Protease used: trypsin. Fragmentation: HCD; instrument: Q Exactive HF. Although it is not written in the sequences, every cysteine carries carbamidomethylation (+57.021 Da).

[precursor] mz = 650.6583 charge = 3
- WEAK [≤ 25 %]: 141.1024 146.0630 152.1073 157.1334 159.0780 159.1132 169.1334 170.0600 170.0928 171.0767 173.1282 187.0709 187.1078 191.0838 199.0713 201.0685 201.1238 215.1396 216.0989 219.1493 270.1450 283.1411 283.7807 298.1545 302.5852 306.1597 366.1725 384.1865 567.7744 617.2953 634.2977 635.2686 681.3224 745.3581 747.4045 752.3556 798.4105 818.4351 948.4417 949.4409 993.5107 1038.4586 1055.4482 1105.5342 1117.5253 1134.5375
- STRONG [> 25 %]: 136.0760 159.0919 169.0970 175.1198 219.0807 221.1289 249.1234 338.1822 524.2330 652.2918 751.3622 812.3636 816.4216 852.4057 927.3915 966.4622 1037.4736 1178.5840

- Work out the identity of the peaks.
  y1 +R = 175.1198, y2 +M = 306.1597, y4 +SM = 524.2330, y5 +Q = 652.2918, y6 +V = 751.3622, y7 +T = 852.4057, y8 +N = 966.4622, y9 +A = 1037.4736, y10 +P = 1134.5375, y10++ = 567.7744, b7 = 816.4216, y5-NH3 = 635.2686, y8-H2O = 948.4417, y8-NH3 = 949.4409, y10-NH3 = 1117.5253, y14-NH3++ = 745.3581, b2-NH3 = 298.1545, b7-H2O = 798.4105, internal PAN = 283.1411, internal PANT = 384.1865, imm. W = 159.0919

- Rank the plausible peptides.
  {"WKEITSAPANTVQSMMR": "99%"}

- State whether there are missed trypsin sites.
  Yes; the enzyme missed 1, after K2.